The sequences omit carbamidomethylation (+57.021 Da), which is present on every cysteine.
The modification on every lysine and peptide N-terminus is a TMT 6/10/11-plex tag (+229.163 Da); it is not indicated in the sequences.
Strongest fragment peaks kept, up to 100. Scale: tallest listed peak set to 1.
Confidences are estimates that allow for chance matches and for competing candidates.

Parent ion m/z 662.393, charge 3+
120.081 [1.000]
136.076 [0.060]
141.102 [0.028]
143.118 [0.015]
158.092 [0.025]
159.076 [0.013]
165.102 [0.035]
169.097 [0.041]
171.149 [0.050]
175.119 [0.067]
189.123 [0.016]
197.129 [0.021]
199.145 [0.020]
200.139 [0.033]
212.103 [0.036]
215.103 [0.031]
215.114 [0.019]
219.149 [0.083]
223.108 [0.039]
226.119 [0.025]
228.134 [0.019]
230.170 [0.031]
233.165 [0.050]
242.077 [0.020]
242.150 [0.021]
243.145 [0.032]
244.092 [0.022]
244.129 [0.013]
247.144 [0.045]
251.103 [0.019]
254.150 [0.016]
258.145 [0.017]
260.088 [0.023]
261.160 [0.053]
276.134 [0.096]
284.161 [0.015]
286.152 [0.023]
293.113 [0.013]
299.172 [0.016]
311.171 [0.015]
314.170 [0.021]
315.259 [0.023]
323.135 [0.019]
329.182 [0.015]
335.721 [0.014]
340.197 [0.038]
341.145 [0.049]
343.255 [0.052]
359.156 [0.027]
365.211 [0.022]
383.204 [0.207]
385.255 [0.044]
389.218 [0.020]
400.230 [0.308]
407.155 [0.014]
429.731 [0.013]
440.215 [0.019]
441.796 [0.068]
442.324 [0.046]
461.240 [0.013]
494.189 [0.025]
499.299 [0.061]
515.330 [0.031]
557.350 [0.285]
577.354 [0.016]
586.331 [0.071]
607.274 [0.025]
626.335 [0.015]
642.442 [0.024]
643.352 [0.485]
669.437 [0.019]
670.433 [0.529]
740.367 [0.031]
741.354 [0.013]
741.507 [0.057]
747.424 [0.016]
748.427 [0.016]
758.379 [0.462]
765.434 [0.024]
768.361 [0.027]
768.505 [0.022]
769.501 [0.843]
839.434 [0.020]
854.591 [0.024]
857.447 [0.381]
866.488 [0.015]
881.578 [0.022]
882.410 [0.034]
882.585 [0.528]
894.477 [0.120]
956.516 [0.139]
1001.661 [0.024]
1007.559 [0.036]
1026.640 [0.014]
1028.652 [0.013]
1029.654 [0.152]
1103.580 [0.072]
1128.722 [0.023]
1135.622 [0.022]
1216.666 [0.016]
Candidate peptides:
1) IVDLVLFVVDGSVPAGR (0.99)
Modifications: only the fixed ones
Molecular formula: C89[13C]4H154N21[15N]O25
Calculated monoisotopic mass: 1984.1560 Da
Matched intensity: 83%
Bonds covered: 14 of 16
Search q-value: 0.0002
Measured neutral mass: 1984.157 Da
Order not shown by the fragments: P14-G16
Peak identities:
m/z 175.119: y1
m/z 400.230: y4
m/z 499.299: y5
m/z 586.331: y6
m/z 643.352: y7
m/z 758.379: y8
m/z 857.447: y9
m/z 956.516: y10
m/z 1103.580: y11
m/z 1216.666: y12
m/z 343.255: b1
m/z 442.324: b2
m/z 557.350: b3
m/z 670.433: b4
m/z 769.501: b5
m/z 882.585: b6
m/z 1029.654: b7
m/z 1128.722: b8
m/z 158.092: y1-17
m/z 215.114: y2-17
m/z 286.152: y3-17
m/z 383.204: y4-17
m/z 740.367: y8-18
m/z 741.354: y8-17
m/z 839.434: y9-18
m/z 315.259: a1
m/z 642.442: a4
m/z 741.507: a5
m/z 854.591: a6
m/z 1001.661: a7
m/z 141.102: int(PA-28)
m/z 169.097: int(PA)
m/z 171.149: int(VV-28)
m/z 197.129: int(VP)
m/z 199.145: int(VV)
m/z 215.103: int(VD)
m/z 219.149: int(FV-28)
m/z 226.119: int(PAG)
m/z 233.165: int(LF-28)
m/z 242.077: int(DGS-18)
m/z 244.129: int(GSV)
m/z 247.144: int(FV)
m/z 260.088: int(DGS)
m/z 261.160: int(LF)
m/z 284.161: int(SVP)
m/z 314.170: int(VVD)
m/z 359.156: int(VDGS)
m/z 461.240: int(FVVD)
m/z 120.081: imm. F
m/z 230.170: whole tag

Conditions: The sample was obtained from Synechococcus elongatus PCC 7942 = FACHB-805. Conditions of this sample: strain: PCC 7942; time: dawn; extract: soluble supernatant fraction. The digestion used trypsin. Measured on Orbitrap Fusion Lumos (HCD).